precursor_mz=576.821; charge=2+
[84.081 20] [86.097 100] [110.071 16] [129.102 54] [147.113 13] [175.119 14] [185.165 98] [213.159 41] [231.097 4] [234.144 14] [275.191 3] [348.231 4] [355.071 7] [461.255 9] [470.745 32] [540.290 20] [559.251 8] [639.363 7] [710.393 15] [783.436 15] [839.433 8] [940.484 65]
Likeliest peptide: IVTEAVHAAGGK, probability 99%
Molecular formula: C50H85N15O16; Calculated mass: 1151.6299 Da; Explained intensity: 86%; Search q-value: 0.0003; Organism: Pseudomonas putida; Neutral mass: 1151.627 Da
Annotated peaks: 147.113 y1; 540.290 y6; 710.393 y8; 839.433 y9; 940.484 y10; 470.745 y10++; 213.159 b2; 129.102 y1-H2O; 185.165 a2; 231.097 int. TE; 84.081 imm(K-NH3); 86.097 imm(L/I); 110.071 imm(H)

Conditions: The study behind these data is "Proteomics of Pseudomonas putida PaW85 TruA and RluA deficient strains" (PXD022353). Material from Pseudomonas putida KT2440 was analysed. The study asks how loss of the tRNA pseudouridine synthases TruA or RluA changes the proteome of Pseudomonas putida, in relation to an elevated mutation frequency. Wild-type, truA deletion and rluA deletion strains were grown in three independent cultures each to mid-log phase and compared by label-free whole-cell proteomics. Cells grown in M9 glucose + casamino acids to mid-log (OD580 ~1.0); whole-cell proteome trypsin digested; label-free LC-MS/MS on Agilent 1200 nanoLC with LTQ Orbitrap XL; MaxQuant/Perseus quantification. Experimental condition: strain: PaW85 (KT2440 isogenic); material: whole cells; genotype: rluA deletion; medium: M9 glucose + casamino acids; time: mid-log phase. The sample was digested using trypsin. The mass spectrometer used for acquisition was LTQ Orbitrap XL.